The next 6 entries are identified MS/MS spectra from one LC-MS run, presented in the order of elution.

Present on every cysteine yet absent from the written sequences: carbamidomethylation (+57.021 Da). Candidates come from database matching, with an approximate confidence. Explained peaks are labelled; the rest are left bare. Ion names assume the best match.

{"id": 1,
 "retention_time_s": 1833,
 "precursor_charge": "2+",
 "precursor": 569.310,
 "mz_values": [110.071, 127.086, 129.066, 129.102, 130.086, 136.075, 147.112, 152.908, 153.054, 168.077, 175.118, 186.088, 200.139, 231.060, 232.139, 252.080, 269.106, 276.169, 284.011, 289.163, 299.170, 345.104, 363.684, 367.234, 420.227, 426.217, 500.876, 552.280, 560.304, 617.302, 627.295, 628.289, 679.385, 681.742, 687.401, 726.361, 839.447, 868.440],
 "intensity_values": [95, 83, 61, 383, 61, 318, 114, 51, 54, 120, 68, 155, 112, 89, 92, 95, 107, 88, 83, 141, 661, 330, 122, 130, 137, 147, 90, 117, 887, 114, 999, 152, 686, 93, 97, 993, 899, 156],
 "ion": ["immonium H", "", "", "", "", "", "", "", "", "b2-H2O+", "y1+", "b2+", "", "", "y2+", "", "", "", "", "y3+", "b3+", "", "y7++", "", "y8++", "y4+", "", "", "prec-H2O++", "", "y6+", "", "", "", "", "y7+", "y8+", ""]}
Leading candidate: QGIIVSNHGGR (confident)
Protein: 2-Hydroxyacid oxidase 2 (HAO2, Q9NYQ3); Residues: 239-249; Protein's organism: Homo sapiens; Precursor neutral mass: 1136.605 Da

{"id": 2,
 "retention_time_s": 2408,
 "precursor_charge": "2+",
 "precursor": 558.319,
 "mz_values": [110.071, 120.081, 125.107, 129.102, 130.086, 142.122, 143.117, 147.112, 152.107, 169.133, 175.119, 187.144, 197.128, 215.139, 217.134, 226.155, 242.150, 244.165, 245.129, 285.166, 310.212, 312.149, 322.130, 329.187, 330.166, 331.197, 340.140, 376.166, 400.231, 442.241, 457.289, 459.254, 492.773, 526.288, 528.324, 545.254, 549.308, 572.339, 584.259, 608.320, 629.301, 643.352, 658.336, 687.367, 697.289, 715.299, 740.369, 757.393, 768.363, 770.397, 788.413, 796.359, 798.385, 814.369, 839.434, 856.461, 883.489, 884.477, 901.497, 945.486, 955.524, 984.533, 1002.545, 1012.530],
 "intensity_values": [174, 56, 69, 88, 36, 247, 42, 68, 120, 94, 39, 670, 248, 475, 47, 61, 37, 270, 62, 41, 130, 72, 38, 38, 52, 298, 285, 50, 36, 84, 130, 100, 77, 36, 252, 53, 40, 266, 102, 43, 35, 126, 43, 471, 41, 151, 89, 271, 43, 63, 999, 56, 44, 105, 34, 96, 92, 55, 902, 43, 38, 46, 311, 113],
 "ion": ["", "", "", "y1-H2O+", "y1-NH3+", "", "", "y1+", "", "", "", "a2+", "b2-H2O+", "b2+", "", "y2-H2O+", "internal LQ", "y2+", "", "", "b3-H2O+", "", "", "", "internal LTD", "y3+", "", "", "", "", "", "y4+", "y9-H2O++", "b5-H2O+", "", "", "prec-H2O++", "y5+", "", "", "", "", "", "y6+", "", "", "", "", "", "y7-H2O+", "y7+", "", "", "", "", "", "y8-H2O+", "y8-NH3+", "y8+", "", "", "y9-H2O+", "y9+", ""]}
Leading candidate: LTLTDLQSPK (confident)
Protein: 2-Hydroxyacid oxidase 2 (HAO2, Q9NYQ3); Residues: 177-186; Protein's organism: Homo sapiens; Precursor neutral mass: 1114.623 Da

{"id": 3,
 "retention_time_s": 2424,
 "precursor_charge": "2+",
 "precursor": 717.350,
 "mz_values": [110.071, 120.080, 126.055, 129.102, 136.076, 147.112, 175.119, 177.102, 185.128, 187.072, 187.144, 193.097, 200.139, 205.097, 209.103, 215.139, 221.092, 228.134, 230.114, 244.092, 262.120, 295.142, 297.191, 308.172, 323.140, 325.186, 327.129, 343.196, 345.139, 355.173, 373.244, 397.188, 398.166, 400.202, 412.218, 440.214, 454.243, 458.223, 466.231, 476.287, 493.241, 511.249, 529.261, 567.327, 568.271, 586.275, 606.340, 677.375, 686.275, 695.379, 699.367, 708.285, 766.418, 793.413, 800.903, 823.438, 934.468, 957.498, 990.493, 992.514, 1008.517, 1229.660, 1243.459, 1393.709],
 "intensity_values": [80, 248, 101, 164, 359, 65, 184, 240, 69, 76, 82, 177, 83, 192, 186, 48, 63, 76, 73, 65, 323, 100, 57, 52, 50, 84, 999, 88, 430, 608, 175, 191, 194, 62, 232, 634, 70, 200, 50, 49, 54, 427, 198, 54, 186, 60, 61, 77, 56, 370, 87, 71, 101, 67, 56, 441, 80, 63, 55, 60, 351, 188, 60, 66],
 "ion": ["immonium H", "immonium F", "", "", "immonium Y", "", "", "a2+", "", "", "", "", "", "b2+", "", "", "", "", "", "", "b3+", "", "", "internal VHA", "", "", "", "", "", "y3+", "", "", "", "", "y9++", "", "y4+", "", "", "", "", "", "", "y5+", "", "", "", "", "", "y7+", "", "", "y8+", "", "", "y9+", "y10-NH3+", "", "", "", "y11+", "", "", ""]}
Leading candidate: GFGYGQGAGALVHAQ as its M+1 isotope (probable)
Protein: Cysteine and glycine-rich protein 2 (CSRP2, Q16527); Residues: 179-193; Protein's organism: Homo sapiens; Precursor neutral mass: 1432.685 Da (M+1 peak)

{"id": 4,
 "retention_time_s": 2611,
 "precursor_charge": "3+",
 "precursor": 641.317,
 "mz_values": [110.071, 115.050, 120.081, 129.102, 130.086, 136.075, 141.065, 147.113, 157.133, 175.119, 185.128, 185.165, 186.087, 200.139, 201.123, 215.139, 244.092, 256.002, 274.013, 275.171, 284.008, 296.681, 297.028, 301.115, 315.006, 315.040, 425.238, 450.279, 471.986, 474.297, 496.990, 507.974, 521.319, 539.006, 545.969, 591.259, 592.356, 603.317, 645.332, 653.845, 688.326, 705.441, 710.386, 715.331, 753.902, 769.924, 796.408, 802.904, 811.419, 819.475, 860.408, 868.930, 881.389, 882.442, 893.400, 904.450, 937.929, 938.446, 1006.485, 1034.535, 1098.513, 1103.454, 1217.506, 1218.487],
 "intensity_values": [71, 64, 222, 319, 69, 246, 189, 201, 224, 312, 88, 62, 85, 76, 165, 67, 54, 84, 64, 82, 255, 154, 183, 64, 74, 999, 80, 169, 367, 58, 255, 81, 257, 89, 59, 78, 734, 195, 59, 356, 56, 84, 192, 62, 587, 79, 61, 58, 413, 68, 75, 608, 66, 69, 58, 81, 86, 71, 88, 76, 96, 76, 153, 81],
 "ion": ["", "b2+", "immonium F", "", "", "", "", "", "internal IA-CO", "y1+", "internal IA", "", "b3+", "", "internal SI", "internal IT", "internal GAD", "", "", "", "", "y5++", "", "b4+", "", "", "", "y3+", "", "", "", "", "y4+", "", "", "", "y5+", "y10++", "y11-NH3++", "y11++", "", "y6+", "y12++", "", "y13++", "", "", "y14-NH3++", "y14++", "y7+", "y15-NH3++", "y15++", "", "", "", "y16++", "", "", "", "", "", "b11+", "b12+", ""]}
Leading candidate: GGADDSITRDDNIAAFKR (confident)
Protein: 2-Hydroxyacid oxidase 2 (HAO2, Q9NYQ3); Residues: 27-44; Protein's organism: Homo sapiens; Precursor neutral mass: 1920.929 Da

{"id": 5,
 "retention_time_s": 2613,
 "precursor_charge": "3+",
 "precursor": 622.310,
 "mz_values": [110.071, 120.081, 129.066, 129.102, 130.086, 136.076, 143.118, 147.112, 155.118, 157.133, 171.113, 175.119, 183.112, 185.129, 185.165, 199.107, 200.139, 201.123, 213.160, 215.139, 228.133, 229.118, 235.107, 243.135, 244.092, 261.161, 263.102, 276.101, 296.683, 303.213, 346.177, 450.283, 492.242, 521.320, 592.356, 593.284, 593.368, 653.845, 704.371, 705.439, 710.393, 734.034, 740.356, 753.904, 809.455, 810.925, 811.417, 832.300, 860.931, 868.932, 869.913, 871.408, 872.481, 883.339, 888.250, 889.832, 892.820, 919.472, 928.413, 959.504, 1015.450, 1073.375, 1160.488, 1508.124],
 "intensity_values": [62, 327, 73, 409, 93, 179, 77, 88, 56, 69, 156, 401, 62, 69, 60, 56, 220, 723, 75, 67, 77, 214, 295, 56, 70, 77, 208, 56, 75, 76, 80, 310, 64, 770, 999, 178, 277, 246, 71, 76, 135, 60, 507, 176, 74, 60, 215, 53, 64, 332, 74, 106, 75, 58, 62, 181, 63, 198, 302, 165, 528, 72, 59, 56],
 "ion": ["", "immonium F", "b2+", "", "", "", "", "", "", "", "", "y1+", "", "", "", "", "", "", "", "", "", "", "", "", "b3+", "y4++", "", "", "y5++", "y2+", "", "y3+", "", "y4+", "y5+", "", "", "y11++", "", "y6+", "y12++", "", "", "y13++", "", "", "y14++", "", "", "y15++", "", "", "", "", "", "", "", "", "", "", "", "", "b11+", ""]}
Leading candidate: GADDSITRDDNIAAFKR (confident)
Protein: 2-Hydroxyacid oxidase 2 (HAO2, Q9NYQ3); Residues: 28-44; Protein's organism: Homo sapiens; Precursor neutral mass: 1863.908 Da

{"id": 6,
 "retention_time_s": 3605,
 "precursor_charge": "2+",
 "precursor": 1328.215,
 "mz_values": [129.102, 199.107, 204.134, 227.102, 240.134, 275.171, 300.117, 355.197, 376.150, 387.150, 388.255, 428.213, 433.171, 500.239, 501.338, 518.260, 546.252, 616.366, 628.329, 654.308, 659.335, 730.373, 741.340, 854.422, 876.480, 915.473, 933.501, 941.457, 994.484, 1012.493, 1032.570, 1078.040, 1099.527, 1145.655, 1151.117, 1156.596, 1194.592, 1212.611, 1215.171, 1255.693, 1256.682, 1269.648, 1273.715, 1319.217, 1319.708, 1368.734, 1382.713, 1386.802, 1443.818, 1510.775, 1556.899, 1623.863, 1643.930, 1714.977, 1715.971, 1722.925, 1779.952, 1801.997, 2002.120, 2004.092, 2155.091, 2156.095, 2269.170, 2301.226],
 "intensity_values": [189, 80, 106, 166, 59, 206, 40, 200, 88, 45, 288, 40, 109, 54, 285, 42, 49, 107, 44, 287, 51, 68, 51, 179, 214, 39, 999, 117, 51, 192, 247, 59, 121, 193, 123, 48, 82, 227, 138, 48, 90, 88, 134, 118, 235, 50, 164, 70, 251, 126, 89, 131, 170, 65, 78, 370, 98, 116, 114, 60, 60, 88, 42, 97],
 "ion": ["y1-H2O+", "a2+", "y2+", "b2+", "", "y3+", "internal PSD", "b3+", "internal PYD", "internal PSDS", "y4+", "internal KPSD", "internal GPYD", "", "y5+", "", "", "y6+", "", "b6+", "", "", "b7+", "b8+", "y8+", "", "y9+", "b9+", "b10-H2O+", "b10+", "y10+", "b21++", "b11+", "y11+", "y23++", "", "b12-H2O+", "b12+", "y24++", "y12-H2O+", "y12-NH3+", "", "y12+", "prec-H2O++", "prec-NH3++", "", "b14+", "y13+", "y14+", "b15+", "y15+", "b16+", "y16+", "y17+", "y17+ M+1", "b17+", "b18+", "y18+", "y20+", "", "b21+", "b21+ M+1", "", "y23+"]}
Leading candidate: PEKPSDSLSASLGLQLVGPYDILAGK (confident)
Protein: Histone PARylation factor 1 (HPF1, Q9NWY4); Residues: 65-90; Protein's organism: Homo sapiens; Precursor neutral mass: 2654.415 Da

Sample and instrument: The sample under study is from Homo sapiens. These are HCD spectra.